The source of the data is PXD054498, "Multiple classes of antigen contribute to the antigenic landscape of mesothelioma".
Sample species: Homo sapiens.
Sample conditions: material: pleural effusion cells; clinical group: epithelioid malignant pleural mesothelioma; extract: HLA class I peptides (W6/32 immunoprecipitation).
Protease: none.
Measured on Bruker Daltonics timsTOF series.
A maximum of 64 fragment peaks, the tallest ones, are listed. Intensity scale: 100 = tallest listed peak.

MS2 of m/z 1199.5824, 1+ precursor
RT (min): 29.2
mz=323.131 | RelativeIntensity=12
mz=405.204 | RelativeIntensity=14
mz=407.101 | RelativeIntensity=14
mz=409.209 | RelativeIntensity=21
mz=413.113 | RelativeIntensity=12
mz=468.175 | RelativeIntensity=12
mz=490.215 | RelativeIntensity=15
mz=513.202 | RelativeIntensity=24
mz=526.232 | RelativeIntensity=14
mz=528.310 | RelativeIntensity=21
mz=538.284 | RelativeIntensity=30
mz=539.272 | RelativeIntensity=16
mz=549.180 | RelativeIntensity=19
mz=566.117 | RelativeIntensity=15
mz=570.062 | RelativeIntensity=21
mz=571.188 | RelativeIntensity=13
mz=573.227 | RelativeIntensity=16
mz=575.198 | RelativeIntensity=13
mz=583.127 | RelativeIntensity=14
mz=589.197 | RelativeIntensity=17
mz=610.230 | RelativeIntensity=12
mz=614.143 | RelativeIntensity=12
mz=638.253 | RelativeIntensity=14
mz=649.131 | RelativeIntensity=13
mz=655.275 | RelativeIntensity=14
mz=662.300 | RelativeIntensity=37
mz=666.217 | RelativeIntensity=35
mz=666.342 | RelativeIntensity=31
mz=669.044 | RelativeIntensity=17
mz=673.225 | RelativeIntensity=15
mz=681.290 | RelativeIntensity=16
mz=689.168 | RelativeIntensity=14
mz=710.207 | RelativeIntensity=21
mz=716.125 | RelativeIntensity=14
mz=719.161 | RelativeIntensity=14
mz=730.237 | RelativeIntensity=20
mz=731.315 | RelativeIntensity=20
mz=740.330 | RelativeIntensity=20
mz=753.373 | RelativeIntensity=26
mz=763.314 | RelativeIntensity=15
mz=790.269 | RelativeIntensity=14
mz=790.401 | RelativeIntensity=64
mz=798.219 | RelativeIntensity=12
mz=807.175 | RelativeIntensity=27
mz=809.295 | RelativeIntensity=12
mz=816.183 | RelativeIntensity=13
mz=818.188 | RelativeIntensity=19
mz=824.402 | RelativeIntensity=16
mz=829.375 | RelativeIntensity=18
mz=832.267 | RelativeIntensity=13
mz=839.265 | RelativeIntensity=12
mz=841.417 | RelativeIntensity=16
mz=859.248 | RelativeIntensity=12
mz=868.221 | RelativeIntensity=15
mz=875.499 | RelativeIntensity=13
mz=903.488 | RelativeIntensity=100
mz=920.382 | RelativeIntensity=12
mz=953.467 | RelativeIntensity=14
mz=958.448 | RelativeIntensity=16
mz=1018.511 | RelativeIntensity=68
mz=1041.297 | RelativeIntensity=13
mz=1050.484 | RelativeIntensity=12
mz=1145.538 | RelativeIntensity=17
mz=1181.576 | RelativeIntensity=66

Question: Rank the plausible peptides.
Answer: FLDASGAKLDY
Conf.: almost certain, 99%

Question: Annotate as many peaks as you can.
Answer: 538.284 is y4 | 666.342 is y6 | 753.373 is y7 | 824.402 is y8 | 662.300 is b7 | 790.401 is b8 | 903.488 is b9 | 1018.511 is b10 | 875.499 is a9 | 1181.576 is prec-H2O

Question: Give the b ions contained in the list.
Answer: b7, b8, b9 and b10.